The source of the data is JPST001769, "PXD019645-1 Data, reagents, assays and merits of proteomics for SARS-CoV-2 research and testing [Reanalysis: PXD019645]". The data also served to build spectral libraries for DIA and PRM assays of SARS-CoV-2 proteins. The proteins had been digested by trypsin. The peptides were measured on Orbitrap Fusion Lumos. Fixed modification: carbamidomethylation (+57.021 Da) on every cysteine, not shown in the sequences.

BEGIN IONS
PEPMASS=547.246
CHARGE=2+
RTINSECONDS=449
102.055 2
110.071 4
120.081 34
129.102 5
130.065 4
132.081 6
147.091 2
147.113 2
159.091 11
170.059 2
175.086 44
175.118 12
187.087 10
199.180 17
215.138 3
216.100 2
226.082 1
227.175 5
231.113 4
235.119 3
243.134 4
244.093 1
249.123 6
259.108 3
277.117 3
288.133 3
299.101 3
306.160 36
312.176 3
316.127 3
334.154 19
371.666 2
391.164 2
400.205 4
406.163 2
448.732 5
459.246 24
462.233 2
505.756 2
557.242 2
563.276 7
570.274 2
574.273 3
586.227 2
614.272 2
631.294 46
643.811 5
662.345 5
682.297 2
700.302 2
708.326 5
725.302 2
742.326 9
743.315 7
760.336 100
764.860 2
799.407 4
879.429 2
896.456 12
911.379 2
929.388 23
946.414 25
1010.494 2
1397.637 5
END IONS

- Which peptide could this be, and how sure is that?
  FWEGDFHR (near certain)

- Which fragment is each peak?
  102.055 is imm E, 110.071 is imm H, 120.081 is imm F, 159.091 is imm W, 175.118 is y1, 288.133 is int(WE-CO), 306.160 is a2, 312.176 is y2, 316.127 is int(WE), 334.154 is b2, 371.666 is y6-H2O++, 459.246 is y3, 557.242 is y4-NH3, 574.273 is y4, 614.272 is y5-NH3, 631.294 is y5, 742.326 is y6-H2O, 743.315 is y6-NH3, 760.336 is y6, 929.388 is y7-NH3, 946.414 is y7

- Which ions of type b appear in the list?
  b2.